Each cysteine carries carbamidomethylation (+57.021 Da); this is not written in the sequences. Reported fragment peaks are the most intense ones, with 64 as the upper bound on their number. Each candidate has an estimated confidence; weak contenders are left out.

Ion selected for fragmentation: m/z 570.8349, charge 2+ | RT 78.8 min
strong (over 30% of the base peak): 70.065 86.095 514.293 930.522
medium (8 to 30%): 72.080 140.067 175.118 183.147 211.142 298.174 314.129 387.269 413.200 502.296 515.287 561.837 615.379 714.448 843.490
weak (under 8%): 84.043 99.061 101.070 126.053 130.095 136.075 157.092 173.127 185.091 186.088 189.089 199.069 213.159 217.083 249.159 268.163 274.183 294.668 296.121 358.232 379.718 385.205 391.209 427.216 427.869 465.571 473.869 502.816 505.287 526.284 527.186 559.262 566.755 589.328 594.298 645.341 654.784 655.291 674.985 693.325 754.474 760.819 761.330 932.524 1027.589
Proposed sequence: LPSEVLDLVR
Estimated probability: 99%
PTMs: none
Monoisotopic mass: 1139.6550 Da
Share of listed intensity explained: 68%
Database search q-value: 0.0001
Protein: ABC-type iron(III) transport system,substrate-binding protein (sfuA, I3R5I9)
Protein's organism: Haloferax mediterranei
Explained peaks: 70.065 imm(P), 72.080 imm(V), 84.043 imm(E-H2O), 86.095 imm(L/I), 175.118 y1, 183.147 a2, 185.091 internal PS, 211.142 b2, 213.159 internal VL, 274.183 y2, 298.174 b3, 387.269 y3, 413.200 internal PSEV, 427.216 b4, 502.296 y4, 505.287 y9-H2O(2+), 514.293 y9(2+), 526.284 b5, 615.379 y5, 714.448 y6, 843.490 y7, 930.522 y8

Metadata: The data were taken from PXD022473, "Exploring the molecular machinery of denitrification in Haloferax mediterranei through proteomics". Organism of origin: Haloferax mediterranei ATCC 33500. Recorded for this sample: strain: R-4 (ATCC 33500); material: membrane fraction (detergent micelles); genotype: wild type; treatment: anaerobic with 50 mM nitrate (denitrifying); time: 6 days anaerobic incubation; medium: 20% salt water with 0.5% yeast extract; extract: Triton X-100 solubilised membrane proteins; method: reversed-phase peptide LC, positive ESI QTOF, Auto MS/MS. Proteolysis: trypsin. Fragmentation used: CID.